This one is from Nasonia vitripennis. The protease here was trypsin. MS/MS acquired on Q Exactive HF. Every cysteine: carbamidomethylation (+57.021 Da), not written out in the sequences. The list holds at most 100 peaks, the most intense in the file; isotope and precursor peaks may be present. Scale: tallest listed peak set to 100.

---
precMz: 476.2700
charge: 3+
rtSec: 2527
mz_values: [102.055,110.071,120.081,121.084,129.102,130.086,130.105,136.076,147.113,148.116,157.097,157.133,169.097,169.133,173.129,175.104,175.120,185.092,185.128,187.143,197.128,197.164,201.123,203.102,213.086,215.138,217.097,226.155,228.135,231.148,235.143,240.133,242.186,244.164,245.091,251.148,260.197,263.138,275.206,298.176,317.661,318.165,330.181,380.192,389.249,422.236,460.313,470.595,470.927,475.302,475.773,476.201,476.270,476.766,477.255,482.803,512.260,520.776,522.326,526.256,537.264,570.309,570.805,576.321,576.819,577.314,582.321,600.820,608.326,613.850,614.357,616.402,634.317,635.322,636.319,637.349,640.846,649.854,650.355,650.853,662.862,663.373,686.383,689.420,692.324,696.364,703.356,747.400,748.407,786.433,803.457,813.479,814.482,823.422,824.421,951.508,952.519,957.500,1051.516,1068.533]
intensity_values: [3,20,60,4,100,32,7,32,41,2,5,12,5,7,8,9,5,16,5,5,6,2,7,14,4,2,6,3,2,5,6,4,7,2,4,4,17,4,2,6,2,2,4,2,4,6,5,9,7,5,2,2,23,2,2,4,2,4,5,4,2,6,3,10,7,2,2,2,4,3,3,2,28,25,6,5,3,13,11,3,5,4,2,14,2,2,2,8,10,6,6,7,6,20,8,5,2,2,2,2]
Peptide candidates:
* KFSLKGEDYVLK, probability 99%
Formula: C67H107N15O19
Mass error: +1.0 ppm
Cleavages seen: 9 of 11
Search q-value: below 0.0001
From protein: Peptidase A1 domain-containing protein (100114169, A0A7M7G1X4)
Protein's organism: Nasonia vitripennis
Order not fixed by the main ion series: S3-L4, G6-E7
Annotated peaks: y1 at 147.113, y2 at 260.197, y4 at 522.326, y5 at 637.349, y7 at 823.422, y8 at 951.508, y10^2 at 576.321, y11^2 at 649.854, b9 at 1068.533, b11^2 at 640.846, y1-H2O at 129.102, y1-NH3 at 130.086, y2-H2O at 242.186, b9-NH3 at 1051.516, b9-NH3^2 at 526.256, parent-NH3^3 at 470.595, parent^3 at 476.270, Imm-E at 102.055, Imm-F at 120.081, Imm-Y at 136.076, Imm-F 13C at 121.084, y1-H2O 13C at 130.105, y1 13C at 148.116, parent-NH3^3 13C at 470.927, y10^2 13C at 576.819, y11^2 13C at 650.355, y11^2 13C2 at 650.853, y7 13C at 824.421, y8 13C at 952.519